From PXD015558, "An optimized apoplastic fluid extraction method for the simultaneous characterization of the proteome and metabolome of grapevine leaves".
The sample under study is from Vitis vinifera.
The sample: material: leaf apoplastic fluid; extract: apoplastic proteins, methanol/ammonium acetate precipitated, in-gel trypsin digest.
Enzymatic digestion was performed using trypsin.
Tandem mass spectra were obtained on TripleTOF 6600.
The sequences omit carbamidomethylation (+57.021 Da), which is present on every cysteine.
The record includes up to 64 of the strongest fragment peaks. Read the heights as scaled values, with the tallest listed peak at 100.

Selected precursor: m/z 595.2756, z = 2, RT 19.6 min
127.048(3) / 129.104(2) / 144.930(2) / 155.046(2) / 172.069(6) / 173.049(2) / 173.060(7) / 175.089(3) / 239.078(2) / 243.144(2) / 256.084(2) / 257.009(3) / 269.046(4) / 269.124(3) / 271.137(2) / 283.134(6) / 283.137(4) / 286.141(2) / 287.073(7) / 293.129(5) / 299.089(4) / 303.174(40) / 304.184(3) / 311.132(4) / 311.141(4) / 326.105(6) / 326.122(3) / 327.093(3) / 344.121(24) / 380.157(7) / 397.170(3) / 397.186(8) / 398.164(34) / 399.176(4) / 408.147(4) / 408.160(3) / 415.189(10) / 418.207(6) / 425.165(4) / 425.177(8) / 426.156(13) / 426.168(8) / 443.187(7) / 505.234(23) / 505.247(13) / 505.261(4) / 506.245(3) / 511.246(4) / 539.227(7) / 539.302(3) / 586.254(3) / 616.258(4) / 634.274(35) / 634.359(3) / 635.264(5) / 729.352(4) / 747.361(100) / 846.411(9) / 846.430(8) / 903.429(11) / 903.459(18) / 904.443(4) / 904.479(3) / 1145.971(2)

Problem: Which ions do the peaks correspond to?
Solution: 155.046 (b2-H2O), 172.069 (internal GN), 173.060 (b2), 271.137 (internal NGV), 286.141 (y2-NH3), 303.174 (y2), 326.105 (b4-H2O), 327.093 (b4-NH3), 344.121 (b4), 415.189 (a5), 418.207 (y3), 425.177 (b5-H2O), 426.156 (b5-NH3), 443.187 (b5), 505.234 (y4), 506.245 (y4 isotope), 586.254 (parent-H2O^2), 616.258 (y5-H2O), 634.274 (y5), 729.352 (y6-H2O), 747.361 (y6), 846.430 (y7), 903.459 (y8)

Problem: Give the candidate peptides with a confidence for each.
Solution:
1. DGNGVLESDQR	confident, 99%

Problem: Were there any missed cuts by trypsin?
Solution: No.

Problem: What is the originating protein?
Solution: peroxidase (VIT_11s0016g05280, F6HH88), residues 257 to 267; it is shared, with other genes numbering 9.

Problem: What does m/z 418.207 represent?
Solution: For m/z 418.207, the assignment is y3: the last 3 residues (DQR), charge 1+.

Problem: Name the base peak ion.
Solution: m/z 747.361 is identified as y6, representing the last 6 residues (LESDQR), charge 1+.